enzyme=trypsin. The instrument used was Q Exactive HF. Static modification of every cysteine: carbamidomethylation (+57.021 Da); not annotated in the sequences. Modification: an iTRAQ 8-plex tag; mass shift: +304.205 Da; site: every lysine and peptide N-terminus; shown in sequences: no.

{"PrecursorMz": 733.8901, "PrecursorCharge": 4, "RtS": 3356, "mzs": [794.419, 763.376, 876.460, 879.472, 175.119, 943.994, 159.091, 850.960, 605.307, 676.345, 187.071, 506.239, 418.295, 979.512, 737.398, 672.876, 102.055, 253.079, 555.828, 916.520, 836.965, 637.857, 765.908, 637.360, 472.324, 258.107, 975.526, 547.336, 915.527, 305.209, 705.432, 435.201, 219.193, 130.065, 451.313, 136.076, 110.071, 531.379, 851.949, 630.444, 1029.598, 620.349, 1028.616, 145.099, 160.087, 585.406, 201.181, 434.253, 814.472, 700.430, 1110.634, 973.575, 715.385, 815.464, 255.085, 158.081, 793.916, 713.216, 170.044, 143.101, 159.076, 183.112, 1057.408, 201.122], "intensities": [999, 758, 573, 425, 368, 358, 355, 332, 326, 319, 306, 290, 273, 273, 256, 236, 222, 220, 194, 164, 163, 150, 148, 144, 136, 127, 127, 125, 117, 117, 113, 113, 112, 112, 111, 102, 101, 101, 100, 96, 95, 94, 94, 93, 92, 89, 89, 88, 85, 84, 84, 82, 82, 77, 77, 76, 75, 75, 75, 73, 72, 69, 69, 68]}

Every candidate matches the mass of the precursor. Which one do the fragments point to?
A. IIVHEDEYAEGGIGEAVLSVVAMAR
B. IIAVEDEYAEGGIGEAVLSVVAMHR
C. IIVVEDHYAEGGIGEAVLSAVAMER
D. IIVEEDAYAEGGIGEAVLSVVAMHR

Answer: C
The b and y ions that match come to 5 for A, 3 for B, 21 for C and 4 for D.

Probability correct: 0.99
Peak labels: 175.119 (y1); 435.201 (y3); 506.239 (y4); 605.307 (y5); 676.345 (y6); 763.376 (y7); 876.460 (y8); 975.526 (y9); 418.295 (b1); 531.379 (b2); 630.444 (b3); 555.828 (b7^2); 637.360 (b8^2); 672.876 (b9^2); 737.398 (b10^2); 765.908 (b11^2); 794.419 (b12^2); 850.960 (b13^2); 879.472 (b14^2); 943.994 (b15^2); 979.512 (b16^2); 159.076 (int. SA); 183.112 (int. LS-H2O); 187.071 (int. EG); 201.122 (int. LS); 258.107 (int. AEG); 102.055 (Imm-E); 110.071 (Imm-H); 136.076 (Imm-Y); 637.857 (b8^2 13C)